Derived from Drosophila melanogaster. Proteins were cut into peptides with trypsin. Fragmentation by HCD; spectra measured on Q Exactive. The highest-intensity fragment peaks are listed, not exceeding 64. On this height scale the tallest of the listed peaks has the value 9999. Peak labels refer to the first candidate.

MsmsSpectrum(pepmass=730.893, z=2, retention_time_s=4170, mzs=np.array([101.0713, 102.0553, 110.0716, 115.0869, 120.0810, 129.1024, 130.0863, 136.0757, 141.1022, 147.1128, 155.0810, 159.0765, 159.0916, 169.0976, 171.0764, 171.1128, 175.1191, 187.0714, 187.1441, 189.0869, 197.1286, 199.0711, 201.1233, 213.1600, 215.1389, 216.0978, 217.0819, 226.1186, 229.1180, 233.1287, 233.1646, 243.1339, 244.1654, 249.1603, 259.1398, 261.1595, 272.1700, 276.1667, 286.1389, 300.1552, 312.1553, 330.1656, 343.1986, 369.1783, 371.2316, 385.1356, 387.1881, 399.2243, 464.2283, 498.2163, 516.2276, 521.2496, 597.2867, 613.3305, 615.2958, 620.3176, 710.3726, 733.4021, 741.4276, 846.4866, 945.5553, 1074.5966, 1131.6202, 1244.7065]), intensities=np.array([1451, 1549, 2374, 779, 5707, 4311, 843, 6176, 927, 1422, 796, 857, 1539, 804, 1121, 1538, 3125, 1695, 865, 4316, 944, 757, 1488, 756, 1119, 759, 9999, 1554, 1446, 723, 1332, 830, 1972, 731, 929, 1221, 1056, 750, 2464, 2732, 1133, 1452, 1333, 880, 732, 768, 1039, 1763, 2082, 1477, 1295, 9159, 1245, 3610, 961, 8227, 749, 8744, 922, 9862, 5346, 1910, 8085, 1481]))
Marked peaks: y1 +R (175.1191); y2 +T (276.1667); y4 +GM (464.2283); y5 +G (521.2496); y6 +V (620.3176); y7 +L (733.4021); y8 +L (846.4866); y9 +V (945.5553); y10 +E (1074.5966); y11 +G (1131.6202); y12 +I (1244.7065); b2 +SE (217.0819); b3 +I (330.1656); b4 +G (387.1881); b5 +E (516.2276); b6 +V (615.2958); y2-17 (259.1398); b2-18 (199.0711); b3-18 (312.1553); b4-18 (369.1783); b5-18 (498.2163); b6-18 (597.2867); b7-18 (710.3726); a2 (189.0869); internal GE-28 (159.0765); internal IG (171.1128); internal GE (187.0714); internal EV-28 (201.1233); internal VL (213.1600); internal EI-28 (215.1389); internal EV (229.1180); internal EI (243.1339); internal GEV (286.1389); internal EIG (300.1552); internal IGEV (399.2243); E immonium (102.0553)
Proposed peptides:
1) SEIGEVLLVGGMTR (99%)
Modified residues: none; Chemical formula: C62H109N17O21S; Explained intensity: 69%; Bonds covered: 11 of 13; Source protein: Heat shock 70 kDa protein cognate 5 (Hsc70-5, P29845); Protein positions: 378-391; Observed mass: 1459.771 Da